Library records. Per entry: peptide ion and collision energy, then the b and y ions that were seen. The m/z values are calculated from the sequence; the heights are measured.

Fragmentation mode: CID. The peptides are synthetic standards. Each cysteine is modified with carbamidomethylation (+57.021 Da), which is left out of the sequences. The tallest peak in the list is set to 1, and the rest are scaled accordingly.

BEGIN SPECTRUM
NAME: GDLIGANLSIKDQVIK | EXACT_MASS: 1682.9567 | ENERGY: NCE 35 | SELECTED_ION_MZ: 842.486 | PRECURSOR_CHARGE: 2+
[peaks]
> 260.197, 0.07 (y2)
> 286.140, 0.11 (b3)
> 359.265, 0.04 (y3)
> 399.224, 0.03 (b4)
> 456.245, 0.03 (b5)
> 487.324, 0.22 (y4)
> 522.327, 0.02 (y9 2+)
> 527.282, 0.07 (b6)
> 541.814, 0.02 (b11 2+)
> 579.348, 0.05 (y10 2+)
> 602.351, 0.25 (y5)
> 614.867, 0.10 (y11 2+)
> 641.325, 0.07 (b7)
> 643.377, 0.51 (y12 2+)
> 663.357, 0.06 (b13 2+)
> 699.919, 0.37 (y13 2+)
> 712.891, 0.09 (b14 2+)
> 730.446, 0.30 (y6)
> 754.409, 0.14 (b8)
> 756.461, 1.00 (y14 2+)
> 769.433, 0.07 (b15 2+)
> 813.975, 0.08 (y15 2+)
> 930.562, 0.70 (y8)
> 954.525, 0.07 (b10)
> 1043.646, 0.28 (y9)
> 1082.620, 0.04 (b11)
> 1157.689, 0.38 (y10)
> 1197.647, 0.40 (b12)
> 1228.726, 0.17 (y11)
> 1285.747, 0.80 (y12)
> 1325.706, 0.08 (b13)
> 1398.832, 0.04 (y13)
> 1424.774, 0.24 (b14)
> 1511.916, 0.01 (y14)
> 1537.858, 0.21 (b15)
END SPECTRUM

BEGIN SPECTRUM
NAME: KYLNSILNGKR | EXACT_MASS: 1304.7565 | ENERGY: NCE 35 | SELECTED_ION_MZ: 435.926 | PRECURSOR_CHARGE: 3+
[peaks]
> 152.111, 0.01 (y2 2+)
> 175.119, 0.07 (y1)
> 203.128, 0.01 (b3 2+)
> 237.643, 0.03 (y4 2+)
> 260.150, 0.02 (b4 2+)
> 292.166, 0.02 (b2)
> 294.185, 0.17 (y5 2+)
> 303.214, 0.04 (y2)
> 303.666, 0.01 (b5 2+)
> 350.727, 0.08 (y6 2+)
> 360.208, 0.13 (b6 2+)
> 360.235, 0.13 (y3)
> 405.250, 0.10 (b3)
> 451.264, 0.07 (y8 2+)
> 474.278, 0.35 (y4)
> 502.282, 0.07 (b9 2+)
> 507.806, 0.27 (y9 2+)
> 519.293, 0.03 (b4)
> 566.330, 0.02 (b10 2+)
> 587.362, 0.34 (y5)
> 589.338, 1.00 (y10 2+)
> 606.325, 0.18 (b5)
> 700.446, 0.05 (y6)
> 719.409, 0.13 (b6)
> 787.478, 0.01 (y7)
> 832.493, 0.01 (b7)
> 901.521, 0.02 (y8)
> 946.536, 0.01 (b8)
END SPECTRUM

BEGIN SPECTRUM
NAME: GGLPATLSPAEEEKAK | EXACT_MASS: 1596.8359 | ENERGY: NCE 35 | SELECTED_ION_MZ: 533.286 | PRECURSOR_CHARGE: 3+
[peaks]
> 147.113, 0.01 (y1)
> 173.626, 0.01 (y3 2+)
> 218.150, 0.01 (y2)
> 228.134, 1.00 (b3)
> 238.147, 0.01 (y4 2+)
> 302.669, 0.01 (y5 2+)
> 325.187, 0.06 (b4)
> 346.245, 0.02 (y3)
> 367.190, 0.01 (y6 2+)
> 396.224, 0.10 (b5)
> 451.235, 0.04 (y8 2+)
> 475.287, 0.03 (y4)
> 497.272, 0.18 (b6)
> 551.293, 0.27 (y10 2+)
> 601.817, 0.30 (y11 2+)
> 604.330, 0.03 (y5)
> 610.356, 0.07 (b7)
> 637.335, 0.52 (y12 2+)
> 697.388, 0.03 (b8)
> 726.372, 0.02 (b15 2+)
> 733.373, 0.02 (y6)
> 742.404, 0.19 (y14 2+)
> 794.441, 0.01 (b9)
> 804.410, 0.05 (y7)
> 865.478, 0.01 (b10)
> 901.463, 0.01 (y8)
> 988.495, 0.01 (y9)
> 1123.563, 0.01 (b12)
> 1252.606, 0.01 (b13)
END SPECTRUM

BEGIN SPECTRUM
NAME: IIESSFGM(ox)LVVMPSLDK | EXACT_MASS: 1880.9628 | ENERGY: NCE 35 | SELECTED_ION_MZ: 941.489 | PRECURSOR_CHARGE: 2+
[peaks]
> 356.218, 0.02 (b3)
> 375.224, 0.11 (y3)
> 443.250, 0.10 (b4)
> 462.256, 0.10 (y4)
> 501.289, 0.10 (y9 2+)
> 530.282, 0.09 (b5)
> 559.309, 1.00 (y5)
> 603.317, 0.08 (y11 2+)
> 677.350, 0.09 (b6)
> 690.349, 0.80 (y6)
> 720.367, 0.11 (y13 2+)
> 734.372, 0.12 (b7)
> 763.883, 0.49 (y14 2+)
> 789.417, 0.60 (y7)
> 828.405, 0.39 (y15 2+)
> 881.407, 0.23 (b8)
> 884.947, 0.76 (y16 2+)
> 888.486, 0.45 (y8)
> 994.491, 0.24 (b9)
> 1001.570, 0.23 (y9)
> 1093.560, 0.32 (b10)
> 1148.605, 0.07 (y10)
> 1192.628, 0.57 (b11)
> 1205.627, 0.23 (y11)
> 1323.669, 0.75 (b12)
> 1352.695, 0.18 (y12)
> 1420.721, 0.04 (b13)
> 1439.727, 0.08 (y13)
> 1507.754, 0.12 (b14)
> 1526.759, 0.18 (y14)
> 1620.838, 0.13 (b15)
> 1655.802, 0.08 (y15)
> 1735.865, 0.14 (b16)
END SPECTRUM

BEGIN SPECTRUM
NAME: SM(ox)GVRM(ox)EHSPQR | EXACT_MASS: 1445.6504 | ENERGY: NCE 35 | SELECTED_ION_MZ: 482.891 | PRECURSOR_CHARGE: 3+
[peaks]
> 175.119, 0.04 (y1)
> 235.075, 0.07 (b2)
> 244.135, 0.02 (y4 2+)
> 274.136, 0.01 (b5 2+)
> 292.096, 0.02 (b3)
> 312.664, 0.06 (y5 2+)
> 347.654, 0.03 (b6 2+)
> 377.186, 0.01 (y6 2+)
> 391.165, 0.02 (b4)
> 400.230, 0.40 (y3)
> 412.175, 0.05 (b7 2+)
> 450.703, 0.08 (y7 2+)
> 487.262, 0.10 (y4)
> 524.221, 0.29 (b9 2+)
> 547.266, 0.04 (b5)
> 578.288, 0.04 (y9 2+)
> 606.799, 1.00 (y10 2+)
> 624.321, 0.07 (y5)
> 680.316, 0.05 (y11 2+)
> 694.301, 0.01 (b6)
> 753.364, 0.03 (y6)
> 823.344, 0.06 (b7)
> 1047.435, 0.01 (b9)
> 1056.500, 0.01 (y8)
END SPECTRUM

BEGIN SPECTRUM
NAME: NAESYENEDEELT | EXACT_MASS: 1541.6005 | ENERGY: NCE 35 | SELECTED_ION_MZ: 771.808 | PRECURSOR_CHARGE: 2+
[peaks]
> 233.150, 0.02 (y2)
> 315.130, 0.09 (b3)
> 362.192, 0.03 (y3)
> 402.162, 0.07 (b4)
> 491.235, 0.02 (y4)
> 565.225, 0.11 (b5)
> 606.262, 0.15 (y5)
> 694.268, 0.51 (b6)
> 735.304, 0.10 (y6)
> 808.311, 0.08 (b7)
> 849.347, 0.44 (y7)
> 937.353, 0.26 (b8)
> 978.390, 0.20 (y8)
> 1052.380, 0.07 (b9)
> 1141.453, 0.07 (y9)
> 1181.423, 0.15 (b10)
> 1228.485, 0.12 (y10)
> 1310.465, 1.00 (b11)
> 1357.528, 0.01 (y11)
> 1423.550, 0.08 (b12)
END SPECTRUM

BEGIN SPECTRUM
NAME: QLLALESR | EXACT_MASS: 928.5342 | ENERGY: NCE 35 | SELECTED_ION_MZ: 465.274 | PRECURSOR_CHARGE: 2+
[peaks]
> 175.119, 0.03 (y1)
> 242.150, 0.18 (b2)
> 252.642, 0.01 (y4 2+)
> 262.151, 0.49 (y2)
> 288.161, 0.01 (y5 2+)
> 344.703, 0.16 (y6 2+)
> 355.234, 0.11 (b3)
> 391.194, 1.00 (y3)
> 401.245, 0.01 (y7 2+)
> 426.271, 0.04 (b4)
> 504.278, 0.91 (y4)
> 539.355, 0.02 (b5)
> 575.315, 0.52 (y5)
> 668.398, 0.06 (b6)
> 688.399, 0.42 (y6)
> 755.430, 0.01 (b7)
> 801.483, 0.01 (y7)
END SPECTRUM

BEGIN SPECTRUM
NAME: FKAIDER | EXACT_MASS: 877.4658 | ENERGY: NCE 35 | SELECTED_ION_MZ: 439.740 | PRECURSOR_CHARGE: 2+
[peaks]
> 175.119, 0.05 (y1)
> 276.171, 0.28 (b2)
> 288.163, 0.01 (b5 2+)
> 302.158, 0.01 (y5 2+)
> 304.162, 0.23 (y2)
> 347.208, 0.11 (b3)
> 352.684, 0.01 (b6 2+)
> 366.206, 0.12 (y6 2+)
> 419.188, 0.10 (y3)
> 460.292, 0.03 (b4)
> 532.273, 0.18 (y4)
> 575.319, 0.17 (b5)
> 603.310, 1.00 (y5)
> 704.361, 0.04 (b6)
> 731.405, 0.01 (y6)
END SPECTRUM